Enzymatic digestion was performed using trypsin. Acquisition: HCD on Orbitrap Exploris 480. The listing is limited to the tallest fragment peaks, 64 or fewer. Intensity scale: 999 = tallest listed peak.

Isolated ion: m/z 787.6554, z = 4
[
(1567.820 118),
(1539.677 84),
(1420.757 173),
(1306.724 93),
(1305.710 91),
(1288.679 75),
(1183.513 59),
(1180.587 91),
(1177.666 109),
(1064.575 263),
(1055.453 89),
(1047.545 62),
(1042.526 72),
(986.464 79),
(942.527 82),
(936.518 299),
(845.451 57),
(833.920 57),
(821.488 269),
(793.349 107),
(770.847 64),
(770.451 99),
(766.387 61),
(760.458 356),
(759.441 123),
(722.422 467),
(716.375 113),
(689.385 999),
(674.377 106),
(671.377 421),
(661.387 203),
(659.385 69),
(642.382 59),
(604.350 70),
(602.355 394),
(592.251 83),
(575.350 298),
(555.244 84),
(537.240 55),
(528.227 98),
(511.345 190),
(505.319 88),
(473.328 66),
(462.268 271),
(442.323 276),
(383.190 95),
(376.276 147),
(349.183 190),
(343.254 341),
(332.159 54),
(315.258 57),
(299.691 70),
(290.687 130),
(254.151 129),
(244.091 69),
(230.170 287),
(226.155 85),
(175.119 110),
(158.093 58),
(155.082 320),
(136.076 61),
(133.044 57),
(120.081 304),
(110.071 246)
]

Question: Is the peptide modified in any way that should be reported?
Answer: Yes. The peptide carries the following: a TMT 6/10/11-plex tag on the N-terminus and carbamidomethylation on C3.

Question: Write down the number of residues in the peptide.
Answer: Length: 26 residues.

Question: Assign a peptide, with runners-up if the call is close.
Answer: (+229.16)-LVC(+57.02)SVPGVEGDTHFDQLQDVFLLSSR
Chance of being right: 99%

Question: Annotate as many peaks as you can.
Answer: y1 +R = 175.119, y3 +SS = 349.183, y4 +L = 462.268, y5 +L = 575.350, y6 +F = 722.422, y7 +V = 821.488, y8 +D = 936.518, y9 +Q = 1064.575, y10 +L = 1177.666, y11 +Q = 1305.710, y12 +D = 1420.757, y13 +F = 1567.820, y21++ = 1180.587, b1 +(+229.16)-L = 343.254, b2 +V = 442.323, b3 +C(+57.02) = 602.355, b4 +S = 689.385, b7 +VPG = 942.527, b17++ = 1042.526, y1-NH3 = 158.093, y3-NH3 = 332.159, y9-NH3 = 1047.545, y11-NH3 = 1288.679, b4-H2O = 671.377, b5-H2O = 770.451, a1 = 315.258, a4 = 661.387, internal PG = 155.082, internal DQ = 244.091, internal VPG = 254.151, internal PGVE = 383.190, internal PGVEGD = 555.244, imm H = 110.071, imm F = 120.081, imm C(cam) = 133.044, tag ion = 230.170, y11 iso1 = 1306.724